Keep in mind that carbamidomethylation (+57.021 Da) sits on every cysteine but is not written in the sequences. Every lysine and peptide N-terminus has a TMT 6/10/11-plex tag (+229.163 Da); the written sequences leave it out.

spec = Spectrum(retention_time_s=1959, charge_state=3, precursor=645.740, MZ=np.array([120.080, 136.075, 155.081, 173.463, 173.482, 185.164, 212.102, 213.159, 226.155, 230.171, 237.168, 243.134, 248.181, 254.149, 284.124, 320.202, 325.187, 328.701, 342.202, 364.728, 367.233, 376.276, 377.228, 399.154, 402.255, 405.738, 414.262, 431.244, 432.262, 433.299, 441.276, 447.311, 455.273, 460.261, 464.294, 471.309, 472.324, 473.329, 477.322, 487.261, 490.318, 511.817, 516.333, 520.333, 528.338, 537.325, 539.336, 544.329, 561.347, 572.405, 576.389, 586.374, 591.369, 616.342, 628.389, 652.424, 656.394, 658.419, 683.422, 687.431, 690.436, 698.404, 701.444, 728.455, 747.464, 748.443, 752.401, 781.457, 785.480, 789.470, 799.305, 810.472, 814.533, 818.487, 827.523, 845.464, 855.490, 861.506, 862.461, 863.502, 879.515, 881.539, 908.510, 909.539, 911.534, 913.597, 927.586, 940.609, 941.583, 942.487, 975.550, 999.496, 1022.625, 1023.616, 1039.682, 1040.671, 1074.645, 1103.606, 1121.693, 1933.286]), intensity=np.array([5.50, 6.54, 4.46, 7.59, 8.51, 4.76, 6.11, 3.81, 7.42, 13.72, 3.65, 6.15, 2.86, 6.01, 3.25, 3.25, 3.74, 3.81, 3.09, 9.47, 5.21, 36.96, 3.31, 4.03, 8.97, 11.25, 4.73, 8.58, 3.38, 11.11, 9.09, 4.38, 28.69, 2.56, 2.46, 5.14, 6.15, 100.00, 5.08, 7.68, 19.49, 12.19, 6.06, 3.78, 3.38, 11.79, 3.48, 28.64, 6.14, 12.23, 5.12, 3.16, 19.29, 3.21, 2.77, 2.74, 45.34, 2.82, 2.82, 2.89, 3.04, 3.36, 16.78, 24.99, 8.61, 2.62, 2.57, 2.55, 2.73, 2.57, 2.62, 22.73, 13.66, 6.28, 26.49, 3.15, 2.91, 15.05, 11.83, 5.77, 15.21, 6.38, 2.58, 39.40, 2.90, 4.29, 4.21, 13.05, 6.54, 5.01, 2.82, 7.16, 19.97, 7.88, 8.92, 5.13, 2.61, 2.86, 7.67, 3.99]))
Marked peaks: [(376.276, "y1"), (473.329, "y2"), (237.168, "y2++"), (572.405, "y3"), (701.444, "y4"), (814.533, "y5"), (913.597, "y6"), (471.309, "b2"), (528.338, "b3"), (656.394, "b4"), (810.472, "b6"), (909.539, "b7"), (1022.625, "b8"), (1121.693, "b9"), (683.422, "y4-H2O"), (881.539, "a7"), (254.149, "internal PGV"), (342.202, "internal VLE"), (367.233, "internal PGVL"), (441.276, "internal VLEV"), (230.171, "cleaved tag")]
Sequence: QLGQPGVLVLEVPK [99%]
PTMs: only the fixed ones
Calculated mass: 1934.1970 Da
Explained intensity: 41%
Backbone bonds with an ion: 11 of 13
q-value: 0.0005
Organism: Chlamydomonas reinhardtii
Neutral mass: 1934.198 Da

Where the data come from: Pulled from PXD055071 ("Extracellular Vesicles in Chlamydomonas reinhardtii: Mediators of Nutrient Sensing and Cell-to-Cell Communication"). Organism: Chlamydomonas reinhardtii. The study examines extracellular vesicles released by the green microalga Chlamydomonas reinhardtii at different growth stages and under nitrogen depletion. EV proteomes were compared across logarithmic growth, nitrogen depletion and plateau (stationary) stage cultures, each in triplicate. Experimental condition: material: extracellular vesicles from culture medium. Proteolytic enzyme: trypsin. Spectra from Orbitrap Fusion, fragmentation method HCD.